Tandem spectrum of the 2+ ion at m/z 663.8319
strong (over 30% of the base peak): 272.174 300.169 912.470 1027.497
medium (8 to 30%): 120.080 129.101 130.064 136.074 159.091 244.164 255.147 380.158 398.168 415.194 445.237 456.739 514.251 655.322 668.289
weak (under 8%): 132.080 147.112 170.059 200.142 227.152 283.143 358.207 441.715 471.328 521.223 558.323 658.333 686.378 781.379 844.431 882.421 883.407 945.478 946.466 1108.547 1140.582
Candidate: WIDPEQLSNPK (0.99)
Mods: none
Molecular formula: C60H91N15O19
Calculated mass: 1325.6616 Da
Mass error: -9.3 ppm
Cleavages seen: 9 of 10
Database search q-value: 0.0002
Protein match: Zinc finger protein ZIC 2 (ZIC2, O95409)
Protein positions: 260-270
Precursor neutral mass: 1325.649 Da
Residues whose order the peaks leave open: P4-E5
Ion assignments: y1-H2O (129.10), y1 (147.11), imm. W (159.09), y2 (244.16), a2 (272.17), b2 (300.17), y3 (358.21), b3 (415.19), y4 (445.24), y8 2+ (456.74), y9 2+ (514.25), y5 (558.32), prec-NH3 2+ (655.32), y6 (686.38), b7 (882.42), y8 (912.47), y9 (1027.50), y10 (1140.58)

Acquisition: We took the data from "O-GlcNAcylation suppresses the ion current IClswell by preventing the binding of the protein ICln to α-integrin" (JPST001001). The sample was prepared from Homo sapiens. The study asks how O-GlcNAcylation of the protein ICln controls the swelling-activated chloride current IClswell and regulatory volume decrease in a human renal cell line. ICln was immunoprecipitated and the gel band analysed by mass spectrometry to find O-GlcNAcylated residues. The deposit holds a single immunoprecipitate band and its identification result. Digestion was done with trypsin. Source instrument: Q Exactive.